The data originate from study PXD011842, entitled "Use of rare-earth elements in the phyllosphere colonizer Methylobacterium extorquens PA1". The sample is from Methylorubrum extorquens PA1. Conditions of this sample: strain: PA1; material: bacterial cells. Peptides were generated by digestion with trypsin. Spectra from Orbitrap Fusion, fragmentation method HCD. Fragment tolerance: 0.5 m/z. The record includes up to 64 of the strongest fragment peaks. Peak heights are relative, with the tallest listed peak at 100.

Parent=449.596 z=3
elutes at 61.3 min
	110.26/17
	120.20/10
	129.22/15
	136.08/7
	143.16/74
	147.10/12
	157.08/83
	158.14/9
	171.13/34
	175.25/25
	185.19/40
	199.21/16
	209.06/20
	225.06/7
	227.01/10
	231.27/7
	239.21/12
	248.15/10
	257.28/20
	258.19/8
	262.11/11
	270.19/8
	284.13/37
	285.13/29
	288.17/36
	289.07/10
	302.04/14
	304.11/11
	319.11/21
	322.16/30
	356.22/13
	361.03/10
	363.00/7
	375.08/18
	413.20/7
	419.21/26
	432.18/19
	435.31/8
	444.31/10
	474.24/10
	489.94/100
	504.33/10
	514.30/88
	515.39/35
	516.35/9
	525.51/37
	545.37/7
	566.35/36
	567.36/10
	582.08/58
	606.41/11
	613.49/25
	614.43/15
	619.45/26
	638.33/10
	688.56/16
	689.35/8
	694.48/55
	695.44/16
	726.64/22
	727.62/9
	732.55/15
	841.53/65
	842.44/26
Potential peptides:
  ALLAHFKFPFR [almost certain]
Chemical formula: C68H99N17O12 | From protein: Large ribosomal subunit protein uL5 (rplE, A0A1S1P4W9) | Residues: 177-187
Ion assignments:
110.26: imm. H
120.20: imm. F
157.08: y1-H2O or a2
175.25: y1
185.19: b2
270.19: a3
322.16: y2
419.21: y3
489.94: y7++
504.33: b9-H2O++
525.51: y8++
566.35: y4
567.36: y4 iso1
582.08: y9++
638.33: y10++
694.48: y5
695.44: y5 iso1
841.53: y6
842.44: y6 iso1